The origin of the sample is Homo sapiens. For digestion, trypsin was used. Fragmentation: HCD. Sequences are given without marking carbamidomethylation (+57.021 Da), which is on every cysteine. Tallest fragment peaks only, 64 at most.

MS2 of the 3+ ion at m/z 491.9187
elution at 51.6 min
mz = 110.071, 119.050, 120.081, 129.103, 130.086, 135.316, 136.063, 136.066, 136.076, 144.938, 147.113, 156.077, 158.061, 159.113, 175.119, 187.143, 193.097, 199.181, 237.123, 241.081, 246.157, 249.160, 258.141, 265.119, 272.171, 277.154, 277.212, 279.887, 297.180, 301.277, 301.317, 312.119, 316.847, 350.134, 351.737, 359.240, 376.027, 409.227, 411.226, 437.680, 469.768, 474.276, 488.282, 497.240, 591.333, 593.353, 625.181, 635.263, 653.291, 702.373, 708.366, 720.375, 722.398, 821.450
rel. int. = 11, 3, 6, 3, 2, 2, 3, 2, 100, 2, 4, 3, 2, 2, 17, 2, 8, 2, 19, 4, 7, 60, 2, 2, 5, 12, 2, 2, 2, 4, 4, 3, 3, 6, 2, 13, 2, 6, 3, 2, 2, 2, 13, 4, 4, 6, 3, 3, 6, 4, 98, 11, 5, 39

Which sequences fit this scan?
HSALEDVEALHPR
How sure: fairly confident
Close rivals: none found

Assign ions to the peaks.
H immonium = 110.07, y1 = 175.12, y2 = 272.17, y5++ = 297.18, b4 = 409.23, y5 = 593.35, b6 = 653.29, y6 = 722.40, y7 = 821.45

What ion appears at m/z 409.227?
The ion observed at m/z 409.227 is b4. It represents the first 4 residues (HSAL), charge 1+.

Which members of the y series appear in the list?
y1, y2, y5, y6 and y7.

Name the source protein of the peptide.
Repulsive guidance molecule B (RGMB, Q6NW40), residues 389 to 401.

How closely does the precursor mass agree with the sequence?
Error -2.0 ppm vs. calculated m/z 491.9197.